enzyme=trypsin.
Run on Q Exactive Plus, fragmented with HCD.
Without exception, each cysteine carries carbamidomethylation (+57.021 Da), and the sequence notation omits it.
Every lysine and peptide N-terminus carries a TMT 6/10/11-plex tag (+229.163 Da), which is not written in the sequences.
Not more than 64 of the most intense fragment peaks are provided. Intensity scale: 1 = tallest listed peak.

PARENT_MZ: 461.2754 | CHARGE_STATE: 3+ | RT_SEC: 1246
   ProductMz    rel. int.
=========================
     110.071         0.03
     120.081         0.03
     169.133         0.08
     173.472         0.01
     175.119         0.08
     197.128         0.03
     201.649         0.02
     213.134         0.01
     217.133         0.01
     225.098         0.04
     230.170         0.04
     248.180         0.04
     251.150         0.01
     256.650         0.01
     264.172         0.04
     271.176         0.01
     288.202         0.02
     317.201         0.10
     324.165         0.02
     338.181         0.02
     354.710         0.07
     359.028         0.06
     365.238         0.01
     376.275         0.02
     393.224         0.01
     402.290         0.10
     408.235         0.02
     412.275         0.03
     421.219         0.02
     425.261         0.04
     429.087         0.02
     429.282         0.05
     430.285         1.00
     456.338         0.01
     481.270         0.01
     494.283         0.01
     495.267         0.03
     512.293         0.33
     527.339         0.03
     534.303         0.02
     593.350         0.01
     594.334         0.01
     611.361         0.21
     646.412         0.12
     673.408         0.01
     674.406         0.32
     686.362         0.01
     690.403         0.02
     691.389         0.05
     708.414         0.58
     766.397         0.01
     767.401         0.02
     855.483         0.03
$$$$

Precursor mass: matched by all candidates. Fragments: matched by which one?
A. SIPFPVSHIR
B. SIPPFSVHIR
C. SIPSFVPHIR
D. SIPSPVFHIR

The answer is A. For the b and y ions, the match counts are 14 for A, 9 for B, 8 for C and 8 for D.

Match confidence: 0.99
Peak identities: 110.071 immonium H; 120.081 immonium F; 169.133 internal PV-CO; 175.119 y1; 197.128 internal PV; 213.134 y3(2+); 225.098 internal SH; 230.170 cleaved tag; 251.150 internal HI; 256.650 y4(2+); 271.176 y2-NH3; 288.202 y2; 317.201 b1; 324.165 internal VSH; 338.181 internal SHI; 354.710 y6(2+); 402.290 a2; 408.235 y3-NH3; 412.275 b2-H2O; 421.219 internal PVSH; 425.261 y3; 430.285 b2; 494.283 y4-H2O; 495.267 y4-NH3; 512.293 y4; 527.339 b3; 534.303 internal PVSHI; 593.350 y5-H2O; 594.334 y5-NH3; 611.361 y5; 646.412 a4; 674.406 b4; 690.403 y6-H2O; 691.389 y6-NH3; 708.414 y6; 855.483 y7